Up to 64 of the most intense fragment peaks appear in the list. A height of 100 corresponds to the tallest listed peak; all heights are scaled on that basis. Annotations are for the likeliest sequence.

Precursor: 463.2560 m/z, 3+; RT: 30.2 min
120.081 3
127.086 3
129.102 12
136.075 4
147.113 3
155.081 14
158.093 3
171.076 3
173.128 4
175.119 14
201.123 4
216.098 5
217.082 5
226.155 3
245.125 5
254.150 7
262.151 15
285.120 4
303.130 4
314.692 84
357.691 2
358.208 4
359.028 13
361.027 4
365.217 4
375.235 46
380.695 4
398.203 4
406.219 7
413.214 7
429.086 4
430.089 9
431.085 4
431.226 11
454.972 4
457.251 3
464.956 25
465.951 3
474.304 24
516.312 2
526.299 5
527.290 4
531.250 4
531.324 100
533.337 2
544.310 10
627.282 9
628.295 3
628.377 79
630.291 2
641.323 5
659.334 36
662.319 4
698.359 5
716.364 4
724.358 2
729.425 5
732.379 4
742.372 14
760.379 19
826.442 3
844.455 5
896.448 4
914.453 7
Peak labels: y1 175.119, y2 262.151, y3 375.235, y4 474.304, y5 531.324, y6 628.377, y6(2+) 314.692, y7 729.425, y7(2+) 365.217, y8 844.455, b4 431.226, b5 544.310, b6 659.334, b7 760.379, b7(2+) 380.695, b9 914.453, y1-NH3 158.093, y2-NH3 245.125, y3-NH3 358.208, y8-H2O 826.442, b4-H2O 413.214, b5-H2O 526.299, b6-H2O 641.323, b7-H2O 742.372, b9-H2O 896.448, a5 516.312, parent-H2O(3+) 457.251, internal PG-CO 127.086, internal PG 155.081, internal SI-CO 173.128, internal SI 201.123, internal SQ 216.098, internal DT 217.082, internal PGV 254.150, internal SQS-H2O 285.120, internal SQS 303.130
Putative IDs:
* KSQSIDTPGVISR | very strong, 99%
Mods: none
Chemical formula: C58H102N18O21
Intensity explained: 79%
From protein: Paired amphipathic helix protein Sin3a (SIN3A, Q96ST3)
Location: 155-167
Taxon: Homo sapiens
Observed mass: 1386.746 Da

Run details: Organism: Homo sapiens. Dissociation method: HCD.